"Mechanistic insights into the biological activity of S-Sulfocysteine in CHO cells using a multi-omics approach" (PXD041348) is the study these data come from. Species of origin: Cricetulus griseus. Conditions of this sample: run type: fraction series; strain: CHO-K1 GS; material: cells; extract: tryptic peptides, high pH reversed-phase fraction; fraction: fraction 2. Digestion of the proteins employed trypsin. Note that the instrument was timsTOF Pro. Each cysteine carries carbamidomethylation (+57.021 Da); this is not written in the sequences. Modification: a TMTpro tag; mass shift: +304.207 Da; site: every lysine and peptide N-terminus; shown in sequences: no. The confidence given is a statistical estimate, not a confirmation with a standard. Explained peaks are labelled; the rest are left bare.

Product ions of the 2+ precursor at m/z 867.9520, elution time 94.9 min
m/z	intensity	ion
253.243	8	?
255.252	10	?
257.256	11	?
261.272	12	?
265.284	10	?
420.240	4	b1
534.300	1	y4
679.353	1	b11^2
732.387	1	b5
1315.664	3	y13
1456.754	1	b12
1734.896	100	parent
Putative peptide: DPGSAPSLGDRVPY - 90%
Chemical formula: C70[13C]7H120N18[15N]2O25 | Calculated monoisotopic mass: 1733.8909 Da | Mass error: -0.8 ppm | Matched intensity: 68% | Bond coverage: 5 of 13 | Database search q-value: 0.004 | Observed mass: 1733.889 Da | Termini: one end was not made by the enzyme